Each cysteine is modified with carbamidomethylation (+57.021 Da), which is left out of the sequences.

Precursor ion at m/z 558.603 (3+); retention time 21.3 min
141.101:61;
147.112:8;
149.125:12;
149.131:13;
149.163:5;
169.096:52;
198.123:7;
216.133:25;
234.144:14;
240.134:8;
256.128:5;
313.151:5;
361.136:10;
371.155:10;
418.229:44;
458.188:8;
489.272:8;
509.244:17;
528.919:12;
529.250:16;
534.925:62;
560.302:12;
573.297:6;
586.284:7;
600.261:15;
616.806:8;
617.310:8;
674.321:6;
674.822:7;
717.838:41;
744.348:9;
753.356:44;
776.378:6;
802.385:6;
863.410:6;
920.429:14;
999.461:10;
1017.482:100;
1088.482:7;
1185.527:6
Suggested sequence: APASDSKPGSSEAAPSSK 99%
Mods: none
Explained intensity: 86%
Cleavage: one end was not made by the enzyme
Peak identities: a2+ (141.101); y1+ (147.112); b2+ (169.096); y2-H2O+ (216.133); y2+ (234.144); b3+ (240.134); int PAS (256.128); int ASDS (361.136); int PASD (371.155); y4+ (418.229); int PASDS (458.188); y5+ (489.272); y11++ (509.244); y17+++ (534.925); y6+ (560.302); y12++ (573.297); int PASDSK (586.284); y13++ (616.806); y13++ isotope (617.310); y14++ (674.321); y14++ isotope (674.822); y15++ (717.838); y16-H2O++ (744.348); y16++ (753.356); y8+ (776.378); y9+ (863.410); y10+ (920.429); y11-H2O+ (999.461); y11+ (1017.482); b13+ (1185.527)

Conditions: Taxonomy: Homo sapiens. Sample conditions: material: retinal pigment epithelium, organelle-enriched fraction; clinical group: no AMD (Minnesota Grading System stage 1). Protease: trypsin. The experiment used Orbitrap Fusion Lumos as its mass spectrometer.